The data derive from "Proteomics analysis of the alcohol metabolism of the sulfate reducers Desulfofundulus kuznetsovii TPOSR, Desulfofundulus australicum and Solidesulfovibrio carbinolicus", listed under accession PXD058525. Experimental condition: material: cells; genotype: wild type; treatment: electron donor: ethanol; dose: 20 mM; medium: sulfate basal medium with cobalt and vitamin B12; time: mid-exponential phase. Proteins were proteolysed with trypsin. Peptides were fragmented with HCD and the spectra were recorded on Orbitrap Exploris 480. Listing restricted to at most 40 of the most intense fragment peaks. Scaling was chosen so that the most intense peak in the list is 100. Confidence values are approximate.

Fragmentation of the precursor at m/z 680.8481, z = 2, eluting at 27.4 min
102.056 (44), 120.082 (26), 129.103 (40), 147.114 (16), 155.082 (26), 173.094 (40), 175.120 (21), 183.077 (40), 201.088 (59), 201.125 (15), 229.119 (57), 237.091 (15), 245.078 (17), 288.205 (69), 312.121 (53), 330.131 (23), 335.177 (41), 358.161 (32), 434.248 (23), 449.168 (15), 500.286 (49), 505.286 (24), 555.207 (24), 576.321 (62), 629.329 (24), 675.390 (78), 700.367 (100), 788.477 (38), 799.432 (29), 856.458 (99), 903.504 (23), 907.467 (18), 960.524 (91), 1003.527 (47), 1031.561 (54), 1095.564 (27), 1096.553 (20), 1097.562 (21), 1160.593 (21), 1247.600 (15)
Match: EAEAGDIVAAVGMK, almost certain, 99%
Theoretical neutral mass: 1359.6704 Da
Explained intensity: 55%
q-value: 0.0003
Protein: Elongation factor G (fusA, A0A4P6HNU5)
Protein positions: 369-382
Precursor neutral mass: 1359.682 Da
Annotated peaks:
y1 +K	147.114
y3 +GM	335.177
y4 +V	434.248
y5 +A	505.286
y6 +A	576.321
y7 +V	675.390
y8 +I	788.477
y9 +D	903.504
y10 +G	960.524
y11 +A	1031.561
b2 +EA	201.088
b3 +E	330.131
y1-H2O	129.103
b2-H2O	183.077
b3-H2O	312.121
b6-H2O	555.207
a1	102.056
a2	173.094
int(DI-CO)	201.125
int(DI)	229.119